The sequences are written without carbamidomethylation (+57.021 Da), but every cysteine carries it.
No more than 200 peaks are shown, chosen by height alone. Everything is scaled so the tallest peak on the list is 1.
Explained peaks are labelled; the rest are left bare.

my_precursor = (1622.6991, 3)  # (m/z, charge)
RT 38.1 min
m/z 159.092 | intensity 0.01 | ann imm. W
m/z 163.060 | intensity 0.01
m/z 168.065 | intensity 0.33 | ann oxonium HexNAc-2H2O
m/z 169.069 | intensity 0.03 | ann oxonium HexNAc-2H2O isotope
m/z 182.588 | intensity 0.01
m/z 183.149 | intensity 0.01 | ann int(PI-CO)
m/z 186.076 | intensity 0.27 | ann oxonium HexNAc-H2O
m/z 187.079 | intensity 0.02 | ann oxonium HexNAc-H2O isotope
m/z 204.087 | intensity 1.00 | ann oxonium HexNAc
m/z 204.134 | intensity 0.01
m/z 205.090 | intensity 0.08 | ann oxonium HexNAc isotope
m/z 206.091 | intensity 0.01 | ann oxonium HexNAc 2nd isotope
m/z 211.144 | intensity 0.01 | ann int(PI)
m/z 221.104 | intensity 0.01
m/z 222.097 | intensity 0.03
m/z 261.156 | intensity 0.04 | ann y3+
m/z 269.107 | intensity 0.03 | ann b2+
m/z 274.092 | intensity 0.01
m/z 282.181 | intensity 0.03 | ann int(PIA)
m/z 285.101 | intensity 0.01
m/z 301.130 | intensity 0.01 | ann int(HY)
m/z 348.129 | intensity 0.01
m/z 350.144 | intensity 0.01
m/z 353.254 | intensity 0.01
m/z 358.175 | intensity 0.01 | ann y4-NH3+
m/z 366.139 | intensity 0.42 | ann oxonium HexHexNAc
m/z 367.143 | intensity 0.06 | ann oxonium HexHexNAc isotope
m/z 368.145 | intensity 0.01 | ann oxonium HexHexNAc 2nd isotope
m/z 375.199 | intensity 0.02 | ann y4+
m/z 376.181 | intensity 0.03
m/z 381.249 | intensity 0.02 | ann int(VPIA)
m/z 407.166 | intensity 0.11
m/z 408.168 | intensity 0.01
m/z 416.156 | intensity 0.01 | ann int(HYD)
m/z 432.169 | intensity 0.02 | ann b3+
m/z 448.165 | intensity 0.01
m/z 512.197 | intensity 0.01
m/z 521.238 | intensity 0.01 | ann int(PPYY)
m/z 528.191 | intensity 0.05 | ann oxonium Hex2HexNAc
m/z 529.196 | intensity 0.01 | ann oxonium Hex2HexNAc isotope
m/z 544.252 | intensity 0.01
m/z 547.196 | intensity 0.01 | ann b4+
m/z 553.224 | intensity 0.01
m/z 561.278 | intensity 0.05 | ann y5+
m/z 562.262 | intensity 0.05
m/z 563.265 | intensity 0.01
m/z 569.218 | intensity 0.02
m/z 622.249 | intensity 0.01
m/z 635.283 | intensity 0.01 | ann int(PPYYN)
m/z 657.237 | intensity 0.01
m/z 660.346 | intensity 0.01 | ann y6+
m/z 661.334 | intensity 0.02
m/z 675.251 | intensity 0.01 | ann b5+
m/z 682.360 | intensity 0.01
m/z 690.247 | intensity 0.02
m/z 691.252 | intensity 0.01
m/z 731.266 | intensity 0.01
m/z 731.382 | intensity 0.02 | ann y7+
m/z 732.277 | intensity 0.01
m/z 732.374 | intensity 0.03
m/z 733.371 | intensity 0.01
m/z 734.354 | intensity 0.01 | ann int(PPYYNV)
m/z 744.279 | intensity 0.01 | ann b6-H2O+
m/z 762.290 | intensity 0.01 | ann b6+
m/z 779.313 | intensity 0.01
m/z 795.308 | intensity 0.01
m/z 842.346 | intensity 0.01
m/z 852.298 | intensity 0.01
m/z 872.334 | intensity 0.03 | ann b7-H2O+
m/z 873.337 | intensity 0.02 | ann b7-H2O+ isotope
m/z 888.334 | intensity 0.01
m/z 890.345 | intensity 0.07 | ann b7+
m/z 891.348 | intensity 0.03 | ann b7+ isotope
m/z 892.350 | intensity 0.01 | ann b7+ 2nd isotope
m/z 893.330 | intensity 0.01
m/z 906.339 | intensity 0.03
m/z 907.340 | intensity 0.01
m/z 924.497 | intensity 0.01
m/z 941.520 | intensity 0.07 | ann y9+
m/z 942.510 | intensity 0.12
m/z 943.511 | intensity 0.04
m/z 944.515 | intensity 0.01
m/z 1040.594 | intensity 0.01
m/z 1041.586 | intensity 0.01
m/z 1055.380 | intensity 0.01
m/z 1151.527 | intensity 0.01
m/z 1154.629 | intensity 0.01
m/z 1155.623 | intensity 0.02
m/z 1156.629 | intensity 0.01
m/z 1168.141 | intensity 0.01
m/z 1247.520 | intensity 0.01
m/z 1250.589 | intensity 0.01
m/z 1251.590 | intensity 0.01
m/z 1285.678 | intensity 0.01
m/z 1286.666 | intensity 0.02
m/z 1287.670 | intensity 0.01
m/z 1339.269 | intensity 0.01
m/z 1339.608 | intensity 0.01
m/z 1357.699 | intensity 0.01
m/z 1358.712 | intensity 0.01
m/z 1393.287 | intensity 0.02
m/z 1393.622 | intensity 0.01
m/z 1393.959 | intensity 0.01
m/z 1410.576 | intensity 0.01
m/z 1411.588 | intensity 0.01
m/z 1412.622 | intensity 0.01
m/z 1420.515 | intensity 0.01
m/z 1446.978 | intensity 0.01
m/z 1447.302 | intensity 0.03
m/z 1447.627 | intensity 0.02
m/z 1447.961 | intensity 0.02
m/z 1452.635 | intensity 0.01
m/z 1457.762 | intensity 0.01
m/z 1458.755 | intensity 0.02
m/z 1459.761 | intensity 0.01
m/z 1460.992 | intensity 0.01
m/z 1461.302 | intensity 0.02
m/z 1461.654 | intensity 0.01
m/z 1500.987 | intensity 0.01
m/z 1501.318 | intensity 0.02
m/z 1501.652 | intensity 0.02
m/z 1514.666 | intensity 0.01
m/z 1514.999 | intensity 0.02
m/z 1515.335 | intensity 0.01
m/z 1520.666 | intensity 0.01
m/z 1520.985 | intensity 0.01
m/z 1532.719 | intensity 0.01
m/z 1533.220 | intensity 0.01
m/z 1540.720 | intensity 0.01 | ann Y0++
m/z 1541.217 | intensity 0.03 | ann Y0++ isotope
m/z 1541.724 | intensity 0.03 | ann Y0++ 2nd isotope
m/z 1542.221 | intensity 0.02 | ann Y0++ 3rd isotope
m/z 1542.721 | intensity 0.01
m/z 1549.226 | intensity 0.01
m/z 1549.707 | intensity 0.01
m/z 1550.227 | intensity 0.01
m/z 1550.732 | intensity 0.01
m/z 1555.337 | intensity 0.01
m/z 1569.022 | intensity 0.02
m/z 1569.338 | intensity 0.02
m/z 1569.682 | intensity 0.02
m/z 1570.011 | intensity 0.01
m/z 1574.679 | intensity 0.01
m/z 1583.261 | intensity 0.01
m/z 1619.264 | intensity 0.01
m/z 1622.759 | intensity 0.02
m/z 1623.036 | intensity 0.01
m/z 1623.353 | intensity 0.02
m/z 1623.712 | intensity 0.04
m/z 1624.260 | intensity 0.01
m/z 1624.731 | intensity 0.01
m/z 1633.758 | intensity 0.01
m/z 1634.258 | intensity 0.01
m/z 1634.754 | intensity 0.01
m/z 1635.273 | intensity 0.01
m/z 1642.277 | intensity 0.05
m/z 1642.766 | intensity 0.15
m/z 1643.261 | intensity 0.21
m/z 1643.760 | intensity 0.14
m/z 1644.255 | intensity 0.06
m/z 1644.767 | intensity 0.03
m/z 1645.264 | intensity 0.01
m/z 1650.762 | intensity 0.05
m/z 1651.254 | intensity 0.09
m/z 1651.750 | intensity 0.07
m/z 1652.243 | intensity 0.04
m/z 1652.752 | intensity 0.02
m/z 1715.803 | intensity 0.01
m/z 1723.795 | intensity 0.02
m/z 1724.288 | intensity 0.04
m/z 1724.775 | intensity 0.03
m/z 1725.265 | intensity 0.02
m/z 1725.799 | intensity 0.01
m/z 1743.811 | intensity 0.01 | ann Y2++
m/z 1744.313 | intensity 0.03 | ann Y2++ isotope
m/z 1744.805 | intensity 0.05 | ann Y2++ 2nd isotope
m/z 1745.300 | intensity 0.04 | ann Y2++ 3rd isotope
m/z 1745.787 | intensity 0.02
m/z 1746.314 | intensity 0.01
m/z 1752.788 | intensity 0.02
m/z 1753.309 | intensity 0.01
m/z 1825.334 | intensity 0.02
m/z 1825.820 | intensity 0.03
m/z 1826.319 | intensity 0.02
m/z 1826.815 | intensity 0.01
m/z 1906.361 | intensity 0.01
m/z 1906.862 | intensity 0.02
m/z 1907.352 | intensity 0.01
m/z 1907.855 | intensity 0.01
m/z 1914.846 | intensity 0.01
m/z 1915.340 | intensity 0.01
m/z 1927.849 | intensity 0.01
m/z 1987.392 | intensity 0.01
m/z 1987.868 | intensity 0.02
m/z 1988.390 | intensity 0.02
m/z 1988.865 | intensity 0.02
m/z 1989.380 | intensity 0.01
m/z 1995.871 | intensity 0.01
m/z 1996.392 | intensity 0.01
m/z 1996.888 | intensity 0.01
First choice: MHYDQSQPPYYN[Glycan:HexNAc4Hex6]VTAMNVPIAVWNGGK at M+1
Est. probability: 90%
Mods: an N-glycan of composition HexNAc4Hex6 on N12
Calculated mass: 4864.0665 Da
Intensity explained: 51%
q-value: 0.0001

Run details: Proteolysis: trypsin. Note that fragmentation was by HCD.